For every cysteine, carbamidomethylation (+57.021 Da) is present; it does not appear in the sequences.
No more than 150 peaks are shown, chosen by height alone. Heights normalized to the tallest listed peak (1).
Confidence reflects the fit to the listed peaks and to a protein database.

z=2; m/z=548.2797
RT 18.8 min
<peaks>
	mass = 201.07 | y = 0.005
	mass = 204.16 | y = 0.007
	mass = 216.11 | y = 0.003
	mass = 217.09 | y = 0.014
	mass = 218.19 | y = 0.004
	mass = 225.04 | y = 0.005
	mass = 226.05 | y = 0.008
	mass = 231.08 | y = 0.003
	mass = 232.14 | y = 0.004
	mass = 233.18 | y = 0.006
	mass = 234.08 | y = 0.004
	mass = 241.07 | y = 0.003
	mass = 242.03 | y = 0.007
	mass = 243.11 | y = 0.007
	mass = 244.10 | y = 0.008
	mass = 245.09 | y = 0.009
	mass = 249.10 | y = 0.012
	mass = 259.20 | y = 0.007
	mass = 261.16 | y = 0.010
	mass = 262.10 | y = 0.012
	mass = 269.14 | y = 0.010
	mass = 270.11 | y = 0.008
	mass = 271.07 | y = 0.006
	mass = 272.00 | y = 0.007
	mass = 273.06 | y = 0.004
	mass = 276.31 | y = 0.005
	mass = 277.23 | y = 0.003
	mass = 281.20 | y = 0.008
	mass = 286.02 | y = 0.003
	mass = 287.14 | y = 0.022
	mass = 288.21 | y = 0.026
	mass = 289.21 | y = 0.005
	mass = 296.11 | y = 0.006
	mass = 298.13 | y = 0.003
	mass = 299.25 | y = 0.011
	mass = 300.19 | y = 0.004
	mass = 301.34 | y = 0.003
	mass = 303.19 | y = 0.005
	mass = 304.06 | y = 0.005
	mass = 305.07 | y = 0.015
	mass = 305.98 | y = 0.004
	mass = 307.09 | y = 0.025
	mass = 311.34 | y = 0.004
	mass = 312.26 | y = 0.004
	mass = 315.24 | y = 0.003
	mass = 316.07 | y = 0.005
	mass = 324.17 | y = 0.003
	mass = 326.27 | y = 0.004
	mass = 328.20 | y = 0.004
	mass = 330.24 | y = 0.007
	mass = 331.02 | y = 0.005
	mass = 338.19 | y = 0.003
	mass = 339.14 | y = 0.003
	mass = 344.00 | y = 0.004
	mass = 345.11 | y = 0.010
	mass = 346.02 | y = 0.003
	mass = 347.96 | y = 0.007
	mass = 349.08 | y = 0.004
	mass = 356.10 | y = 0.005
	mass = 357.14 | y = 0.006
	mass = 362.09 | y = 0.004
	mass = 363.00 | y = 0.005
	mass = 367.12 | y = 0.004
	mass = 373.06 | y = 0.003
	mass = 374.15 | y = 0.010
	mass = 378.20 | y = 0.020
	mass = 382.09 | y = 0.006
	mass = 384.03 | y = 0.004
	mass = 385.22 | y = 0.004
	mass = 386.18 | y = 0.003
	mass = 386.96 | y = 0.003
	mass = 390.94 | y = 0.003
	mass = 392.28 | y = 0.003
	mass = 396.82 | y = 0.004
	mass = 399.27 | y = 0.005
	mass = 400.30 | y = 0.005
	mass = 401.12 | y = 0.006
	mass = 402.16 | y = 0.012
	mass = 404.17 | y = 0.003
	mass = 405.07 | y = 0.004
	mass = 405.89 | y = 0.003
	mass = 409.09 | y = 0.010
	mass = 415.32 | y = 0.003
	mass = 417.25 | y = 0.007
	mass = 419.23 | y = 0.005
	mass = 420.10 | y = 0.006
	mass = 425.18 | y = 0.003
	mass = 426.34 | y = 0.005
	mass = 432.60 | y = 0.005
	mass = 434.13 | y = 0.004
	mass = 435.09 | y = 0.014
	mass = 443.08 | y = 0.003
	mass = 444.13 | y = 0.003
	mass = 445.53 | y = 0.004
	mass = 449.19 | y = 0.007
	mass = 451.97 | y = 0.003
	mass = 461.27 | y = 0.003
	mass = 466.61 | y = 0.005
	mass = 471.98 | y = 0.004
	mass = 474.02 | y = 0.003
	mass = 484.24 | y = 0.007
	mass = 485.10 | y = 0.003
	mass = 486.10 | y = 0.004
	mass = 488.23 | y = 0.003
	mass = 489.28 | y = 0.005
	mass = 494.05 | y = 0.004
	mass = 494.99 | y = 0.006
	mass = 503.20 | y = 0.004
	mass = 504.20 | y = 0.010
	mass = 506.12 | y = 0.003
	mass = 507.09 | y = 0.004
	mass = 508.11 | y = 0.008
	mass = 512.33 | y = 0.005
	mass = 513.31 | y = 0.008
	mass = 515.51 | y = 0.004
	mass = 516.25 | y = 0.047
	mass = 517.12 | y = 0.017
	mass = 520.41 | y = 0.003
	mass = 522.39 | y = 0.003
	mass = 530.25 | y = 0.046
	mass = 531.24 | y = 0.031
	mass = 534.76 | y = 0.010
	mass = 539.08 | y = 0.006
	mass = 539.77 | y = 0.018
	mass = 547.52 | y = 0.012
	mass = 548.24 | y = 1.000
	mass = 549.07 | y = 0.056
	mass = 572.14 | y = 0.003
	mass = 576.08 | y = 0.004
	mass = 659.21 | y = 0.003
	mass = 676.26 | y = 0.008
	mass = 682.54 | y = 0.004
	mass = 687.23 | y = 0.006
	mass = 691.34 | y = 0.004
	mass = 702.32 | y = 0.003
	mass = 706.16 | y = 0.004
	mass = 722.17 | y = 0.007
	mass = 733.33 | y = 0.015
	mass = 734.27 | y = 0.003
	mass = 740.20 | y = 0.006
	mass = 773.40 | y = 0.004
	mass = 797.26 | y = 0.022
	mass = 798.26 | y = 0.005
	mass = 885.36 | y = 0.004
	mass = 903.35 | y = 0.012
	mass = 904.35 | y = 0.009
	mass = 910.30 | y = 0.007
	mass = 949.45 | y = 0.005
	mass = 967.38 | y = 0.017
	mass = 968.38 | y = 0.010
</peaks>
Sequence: KGIGPAYM[Oxidation]DK, 0.99
Mods: oxidation on M8
Calculated mass: 1094.5430 Da
Mass error: +1.7 ppm
Matched intensity: 6%
Bond coverage: 8 of 9
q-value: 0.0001
Neutral mass: 1094.545 Da
Order not fixed by the main ion series: P5-A6
Peak identities: 262.10 [y2] | 409.09 [y3] | 572.14 [y4] | 740.20 [y6] | 797.26 [y7] | 910.30 [y8] | 967.38 [y9] | 299.25 [b3] | 356.10 [b4] | 687.23 [b7] | 949.45 [b9] | 281.20 [b3-H2O] | 338.19 [b4-H2O] | 328.20 [a4] | 798.26 [y7 isotope] | 968.38 [y9 isotope]

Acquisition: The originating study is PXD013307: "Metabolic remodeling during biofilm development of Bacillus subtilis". Species: Bacillus subtilis subsp. subtilis NCIB 3610 = ATCC 6051 = DSM 10. The sample: strain: NCIB 3610; material: pellicle biofilm cells; time: 32 h. For digestion, trypsin was used. Fragmentation type: HCD. Fragment masses are of low resolution, good to about 0.5 m/z.